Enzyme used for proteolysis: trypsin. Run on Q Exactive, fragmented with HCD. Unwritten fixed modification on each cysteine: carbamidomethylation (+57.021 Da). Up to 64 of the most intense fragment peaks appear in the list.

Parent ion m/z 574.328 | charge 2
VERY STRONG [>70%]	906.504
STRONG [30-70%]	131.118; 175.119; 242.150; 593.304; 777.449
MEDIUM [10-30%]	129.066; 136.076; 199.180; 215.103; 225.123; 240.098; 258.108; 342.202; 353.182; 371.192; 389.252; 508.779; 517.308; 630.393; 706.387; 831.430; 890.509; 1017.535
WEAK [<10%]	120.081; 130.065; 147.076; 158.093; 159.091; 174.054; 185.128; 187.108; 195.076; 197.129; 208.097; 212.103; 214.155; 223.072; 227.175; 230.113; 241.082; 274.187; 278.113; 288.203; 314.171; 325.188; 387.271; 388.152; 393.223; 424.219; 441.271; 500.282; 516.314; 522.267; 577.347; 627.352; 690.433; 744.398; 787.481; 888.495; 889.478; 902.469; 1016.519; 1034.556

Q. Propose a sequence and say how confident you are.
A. LQEFLQTLR (99%)

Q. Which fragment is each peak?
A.
mz,ion
175.119,y1 +R
288.203,y2 +L
389.252,y3 +T
517.308,y4 +Q
630.393,y5 +L
906.504,y7 +EF
1034.556,y8 +Q
242.150,b2 +LQ
371.192,b3 +E
158.093,y1-NH3
500.282,y4-NH3
888.495,y7-H2O
889.478,y7-NH3
1017.535,y8-NH3
508.779,y8-H2O 2+
225.123,b2-NH3
353.182,b3-H2O
214.155,a2
212.103,internal QT-H2O
230.113,internal QT
240.098,internal QE-H2O
258.108,internal QE
120.081,F immonium